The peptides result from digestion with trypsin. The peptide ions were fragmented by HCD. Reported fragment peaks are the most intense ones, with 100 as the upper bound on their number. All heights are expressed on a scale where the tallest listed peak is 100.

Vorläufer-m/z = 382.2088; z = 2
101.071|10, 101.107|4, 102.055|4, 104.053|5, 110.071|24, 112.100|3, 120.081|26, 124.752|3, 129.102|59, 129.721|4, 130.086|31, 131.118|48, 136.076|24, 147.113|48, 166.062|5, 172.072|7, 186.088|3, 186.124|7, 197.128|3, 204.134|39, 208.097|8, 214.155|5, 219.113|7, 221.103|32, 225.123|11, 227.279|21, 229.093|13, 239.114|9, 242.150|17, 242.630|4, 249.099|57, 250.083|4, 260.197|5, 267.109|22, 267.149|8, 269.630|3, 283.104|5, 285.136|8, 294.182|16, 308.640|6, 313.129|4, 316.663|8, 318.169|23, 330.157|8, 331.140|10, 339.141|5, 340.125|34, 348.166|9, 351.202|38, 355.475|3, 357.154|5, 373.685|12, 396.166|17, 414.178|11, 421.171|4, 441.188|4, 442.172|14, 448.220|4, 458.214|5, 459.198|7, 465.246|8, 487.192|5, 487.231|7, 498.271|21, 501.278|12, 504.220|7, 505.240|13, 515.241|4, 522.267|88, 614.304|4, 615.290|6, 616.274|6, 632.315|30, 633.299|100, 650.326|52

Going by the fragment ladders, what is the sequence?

Precursor (2+) at m/z 382.2088: neutral mass 762.403 Da.

y series, read from the C-terminus, beginning at water plus a proton (19.018):
y1 147.113: +128.095 = K
y2 294.182: +147.069 = F
y3 351.202: +57.020 = G
y4 465.246: +114.044 = N
y5 522.267: +57.021 = G
y6 650.326: +128.059 = Q
Subtracting the last y ion from MH+: 113.08 = L/I

The peptide assignment is IQGNGFK, for which the calculated mass is 762.402 Da. These steps cannot tell L from I.

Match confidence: 0.99
Interpreted peaks: 633.30 -> y6-NH3 | 522.27 -> y5 | 129.10 -> y1-H2O | 650.33 -> y6 | 147.11 -> y1 | 351.20 -> y3 | 130.09 -> y1-NH3 | 120.08 -> imm F | 242.15 -> b2 | 294.18 -> y2 | 229.09 -> internal-GNG | 505.24 -> y5-NH3 | 225.12 -> b2-NH3 | 101.07 -> imm Q | 465.25 -> y4 | 214.16 -> a2 | 357.15 -> internal-QGNG | 448.22 -> y4-NH3 | 101.11 -> imm K